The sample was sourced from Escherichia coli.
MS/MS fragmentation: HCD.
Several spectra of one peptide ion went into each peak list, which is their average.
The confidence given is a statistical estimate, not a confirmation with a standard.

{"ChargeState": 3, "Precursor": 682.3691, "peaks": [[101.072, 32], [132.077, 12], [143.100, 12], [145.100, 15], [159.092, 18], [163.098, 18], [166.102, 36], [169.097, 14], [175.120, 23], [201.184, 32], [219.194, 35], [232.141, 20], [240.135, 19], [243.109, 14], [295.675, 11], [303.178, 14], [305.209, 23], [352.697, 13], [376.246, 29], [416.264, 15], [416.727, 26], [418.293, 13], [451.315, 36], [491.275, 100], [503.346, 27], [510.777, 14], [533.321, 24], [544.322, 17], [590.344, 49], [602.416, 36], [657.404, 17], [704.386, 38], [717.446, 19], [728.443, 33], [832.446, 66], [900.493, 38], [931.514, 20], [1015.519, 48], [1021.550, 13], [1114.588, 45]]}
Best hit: (+304.21)-ADVNQVVDGDALQLAGR [99%]
Modifications: an iTRAQ 8-plex tag on the N-terminus
Chemical formula: C79[13C]7H145N26[15N]O30
Calculated mass: 2044.0856 Da
Matched intensity: 59%
Organism: Escherichia coli
Peak annotations:
101.07,Imm-Q
175.12,y1
232.14,y2
243.11,int NQ
303.18,y3
305.21,intact tag
376.25,b1
416.26,y4
491.28,b2
544.32,y5
590.34,b3
657.40,y6
704.39,b4
728.44,y7
832.45,b5
900.49,y9
931.51,b6
1015.52,y10
1114.59,y11